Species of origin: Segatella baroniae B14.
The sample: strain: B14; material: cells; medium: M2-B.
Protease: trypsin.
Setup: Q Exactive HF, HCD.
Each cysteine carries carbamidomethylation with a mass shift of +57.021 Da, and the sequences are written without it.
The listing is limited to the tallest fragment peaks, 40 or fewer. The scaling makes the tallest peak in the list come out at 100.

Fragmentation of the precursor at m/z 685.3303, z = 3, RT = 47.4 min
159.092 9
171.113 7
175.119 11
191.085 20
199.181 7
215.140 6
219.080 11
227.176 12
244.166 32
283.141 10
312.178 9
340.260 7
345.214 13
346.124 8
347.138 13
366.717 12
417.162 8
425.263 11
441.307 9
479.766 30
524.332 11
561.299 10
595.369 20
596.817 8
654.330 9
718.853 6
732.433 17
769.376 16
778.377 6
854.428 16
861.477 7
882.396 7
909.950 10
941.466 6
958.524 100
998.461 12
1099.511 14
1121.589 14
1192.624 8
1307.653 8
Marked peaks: 175.119 is y_1 | 312.178 is y_2 | 425.263 is y_3 | 524.332 is y_4 | 595.369 is y_5 | 732.433 is y_6 | 366.717 is y_6++ | 861.477 is y_7 | 958.524 is y_8 | 479.766 is y_8++ | 1121.589 is y_9 | 561.299 is y_9++ | 1192.624 is y_10 | 596.817 is y_10++ | 1307.653 is y_11 | 654.330 is y_11++ | 718.853 is y_12++ | 769.376 is y_13++ | 854.428 is y_15++ | 219.080 is b_2 | 347.138 is b_3 | 909.950 is y_16-NH3++ | 283.141 is b_3-CH4SO | 191.085 is a_2 | 171.113 is GL internal | 215.140 is LT internal | 346.124 is TED internal | 417.162 is TEDA internal
Leading candidate: M(+15.99)AQGLTEDAYPEHAVIHR (prob. 99%)
Modified residues: oxidation on M1; Formula: C88H136N26O29S; Calculated mass: 2052.9687 Da; Mass error: +0.2 ppm; Explained intensity: 75%; Backbone bonds with an ion: 15 of 17; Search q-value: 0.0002; Species: Segatella baroniae; Precursor neutral mass: 2052.969 Da